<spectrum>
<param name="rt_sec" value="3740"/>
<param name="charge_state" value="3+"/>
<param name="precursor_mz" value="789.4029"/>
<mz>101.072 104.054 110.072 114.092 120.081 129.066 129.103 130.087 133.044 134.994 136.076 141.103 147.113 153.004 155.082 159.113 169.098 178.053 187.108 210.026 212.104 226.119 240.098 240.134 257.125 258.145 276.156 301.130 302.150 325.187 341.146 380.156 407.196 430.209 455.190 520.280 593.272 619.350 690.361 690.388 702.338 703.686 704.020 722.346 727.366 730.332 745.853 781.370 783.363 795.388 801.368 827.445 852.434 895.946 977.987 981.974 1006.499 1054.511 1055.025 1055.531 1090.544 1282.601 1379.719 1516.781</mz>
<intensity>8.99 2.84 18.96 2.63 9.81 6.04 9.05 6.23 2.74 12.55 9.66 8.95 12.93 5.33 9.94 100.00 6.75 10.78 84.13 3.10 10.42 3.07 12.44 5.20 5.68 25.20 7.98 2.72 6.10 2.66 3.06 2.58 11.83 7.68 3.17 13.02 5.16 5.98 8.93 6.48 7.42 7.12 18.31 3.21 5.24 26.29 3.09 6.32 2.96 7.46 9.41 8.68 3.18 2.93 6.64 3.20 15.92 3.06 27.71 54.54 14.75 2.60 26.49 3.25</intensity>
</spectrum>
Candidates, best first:
1. SVAPGFQYHPNLPMHAVIMEK - confident
Precursor error: +6.6 ppm
Cleavages seen: 14 of 20
From protein: CASP8-associated protein 2 (CASP8AP2, Q9UKL3)
Residues: 1516-1536
Protein's organism: Homo sapiens
Neutral mass: 2365.187 Da
Fragment matches: 147.113 -> y1; 276.156 -> y2; 407.196 -> y3; 520.280 -> y4; 619.350 -> y5; 690.388 -> y6; 827.445 -> y7; 1055.531 -> y9; 1379.719 -> y12; 690.361 -> y12++; 1516.781 -> y13; 977.987 -> y16++; 1006.499 -> y17++; 1055.025 -> y18++; 703.686 -> y18+++; 1090.544 -> y19++; 727.366 -> y19+++; 187.108 -> b2; 258.145 -> b3; 129.103 -> y1-H2O; 130.087 -> y1-NH3; 895.946 -> y15-NH3++; 169.098 -> b2-H2O; 240.134 -> b3-H2O; 159.113 -> a2; 155.082 -> int(PG); 212.104 -> int(PN); 226.119 -> int(APG); 301.130 -> int(YH); 302.150 -> int(PGF); 325.187 -> int(PNL); 430.209 -> int(PGFQ); 593.272 -> int(PGFQY); 730.332 -> int(PGFQYH); 101.072 -> Imm-Q; 104.054 -> Imm-M; 110.072 -> Imm-H; 120.081 -> Imm-F; 136.076 -> Imm-Y

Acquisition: Sample origin: Homo sapiens. Sample conditions: strain: U2OS; material: cells; method: Q Exactive HF. Digestion: trypsin. MS2 fragmentation method: HCD.